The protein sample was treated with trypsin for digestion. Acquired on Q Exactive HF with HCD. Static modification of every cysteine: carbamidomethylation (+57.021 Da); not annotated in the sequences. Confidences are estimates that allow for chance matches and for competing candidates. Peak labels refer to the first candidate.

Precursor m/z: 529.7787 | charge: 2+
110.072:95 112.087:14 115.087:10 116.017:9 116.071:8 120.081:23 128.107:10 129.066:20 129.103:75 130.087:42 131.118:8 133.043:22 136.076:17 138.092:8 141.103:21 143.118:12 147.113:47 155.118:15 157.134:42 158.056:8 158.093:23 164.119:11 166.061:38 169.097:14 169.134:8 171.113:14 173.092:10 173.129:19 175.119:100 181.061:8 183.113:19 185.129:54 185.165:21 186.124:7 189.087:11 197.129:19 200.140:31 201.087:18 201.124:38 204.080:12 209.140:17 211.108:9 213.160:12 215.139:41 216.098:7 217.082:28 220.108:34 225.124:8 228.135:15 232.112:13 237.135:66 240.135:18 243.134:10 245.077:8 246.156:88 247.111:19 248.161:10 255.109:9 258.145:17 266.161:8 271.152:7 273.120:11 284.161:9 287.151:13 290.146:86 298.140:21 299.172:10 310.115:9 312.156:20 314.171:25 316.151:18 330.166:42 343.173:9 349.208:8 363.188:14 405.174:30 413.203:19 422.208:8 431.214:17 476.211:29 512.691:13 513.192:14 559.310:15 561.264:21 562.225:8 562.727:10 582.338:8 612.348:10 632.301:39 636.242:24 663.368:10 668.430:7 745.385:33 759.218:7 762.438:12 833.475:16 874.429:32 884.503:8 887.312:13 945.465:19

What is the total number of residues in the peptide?
10 residues in total.

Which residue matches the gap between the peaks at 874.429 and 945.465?
The difference is 71.036, which corresponds to alanine (A), residue mass 71.037.

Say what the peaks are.
175.119: y1 | 246.156: y2 | 185.129: b2 | 157.134: a2 | 632.301: y6 | 745.385: y7 | 874.429: y8 | 314.171: b3 | 158.093: y1-NH3 | 561.264: y5 | 945.465: y9 | 112.087: imm. R-NH3 | 343.173: y3-H2O

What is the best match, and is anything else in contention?
IAELAEADAR [0.99]

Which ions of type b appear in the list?
b2 and b3.

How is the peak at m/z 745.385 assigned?
Ion: y7. m/z: 745.385. Corresponds to the last 7 residues (LAEADAR), charge 1+.

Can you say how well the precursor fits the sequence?
The calculated m/z equals 529.7775; accordingly, the error equals +2.3 ppm.

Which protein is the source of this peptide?
Centrosomal protein of 290 kDa (Cep290, Q6A078), residues 420 to 429.